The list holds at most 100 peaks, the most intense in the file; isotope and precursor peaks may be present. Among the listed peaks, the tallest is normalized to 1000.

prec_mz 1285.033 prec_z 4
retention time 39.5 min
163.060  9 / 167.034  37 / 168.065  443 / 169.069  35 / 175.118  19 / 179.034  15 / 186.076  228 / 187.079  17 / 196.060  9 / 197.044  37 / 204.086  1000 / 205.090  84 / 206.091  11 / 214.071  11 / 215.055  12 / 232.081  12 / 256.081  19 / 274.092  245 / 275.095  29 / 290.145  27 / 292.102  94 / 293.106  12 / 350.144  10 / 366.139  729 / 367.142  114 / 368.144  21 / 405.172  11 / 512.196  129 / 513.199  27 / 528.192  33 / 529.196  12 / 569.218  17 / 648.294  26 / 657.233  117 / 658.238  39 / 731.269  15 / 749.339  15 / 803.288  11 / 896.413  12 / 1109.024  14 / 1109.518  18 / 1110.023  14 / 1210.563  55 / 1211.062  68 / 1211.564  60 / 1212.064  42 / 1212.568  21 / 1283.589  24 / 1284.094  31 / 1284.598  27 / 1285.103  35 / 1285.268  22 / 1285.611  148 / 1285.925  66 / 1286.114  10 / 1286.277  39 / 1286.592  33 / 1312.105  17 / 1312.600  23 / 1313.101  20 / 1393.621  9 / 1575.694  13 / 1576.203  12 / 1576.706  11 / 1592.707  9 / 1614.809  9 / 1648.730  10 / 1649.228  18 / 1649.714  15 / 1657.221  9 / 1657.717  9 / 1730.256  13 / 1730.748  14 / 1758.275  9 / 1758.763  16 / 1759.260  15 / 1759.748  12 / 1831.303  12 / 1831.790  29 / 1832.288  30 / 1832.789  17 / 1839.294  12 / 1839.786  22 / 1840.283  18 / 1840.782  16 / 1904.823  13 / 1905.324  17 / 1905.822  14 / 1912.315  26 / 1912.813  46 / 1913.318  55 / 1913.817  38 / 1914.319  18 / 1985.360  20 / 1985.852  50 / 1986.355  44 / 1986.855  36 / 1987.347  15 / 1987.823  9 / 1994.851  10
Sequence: SLGSGGSVSQLFSN[Glycan:HexNAc6Hex6Fuc1NeuAc2]FTGSVDDR isolated at M+1, probability 90%
Theoretical neutral mass: 5135.0765 Da; Bond coverage: 6 of 21; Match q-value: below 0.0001; Neutral mass: 5136.103 Da (M+1 peak)
Assigned peaks: [(204.086, "HexNAc oxonium"), (366.139, "HexHexNAc oxonium"), (168.065, "HexNAc-2H2O oxonium"), (274.092, "NeuAc-H2O oxonium"), (186.076, "HexNAc-H2O oxonium"), (512.196, "HexHexNAcFuc oxonium"), (657.233, "HexHexNAcNeuAc oxonium"), (367.142, "HexHexNAc oxonium iso1"), (292.102, "NeuAc oxonium"), (205.090, "HexNAc oxonium iso1"), (1211.062, "Y1 2+ iso1"), (1211.564, "Y1 2+ iso2"), (1210.563, "Y1 2+"), (1212.064, "Y1 2+ iso3"), (658.238, "HexHexNAcNeuAc oxonium iso1"), (169.069, "HexNAc-2H2O oxonium iso1"), (528.192, "Hex2HexNAc oxonium"), (275.095, "NeuAc-H2O oxonium iso1"), (513.199, "HexHexNAcFuc oxonium iso1"), (290.145, "y2"), (648.294, "y6"), (1312.600, "Y2 2+ iso1"), (368.144, "HexHexNAc oxonium iso2"), (1313.101, "Y2 2+ iso2"), (175.118, "y1"), (1109.518, "Y0 2+ iso1"), (187.079, "HexNAc-H2O oxonium iso1"), (1312.105, "Y2 2+"), (749.339, "y7"), (1109.024, "Y0 2+"), (1110.023, "Y0 2+ iso2"), (293.106, "NeuAc oxonium iso1"), (896.413, "y8"), (529.196, "Hex2HexNAc oxonium iso1"), (405.172, "y3"), (206.091, "HexNAc oxonium iso2")]

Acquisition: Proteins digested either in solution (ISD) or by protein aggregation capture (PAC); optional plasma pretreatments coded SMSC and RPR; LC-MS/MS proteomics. enzyme=trypsin. Ions fragmented via HCD.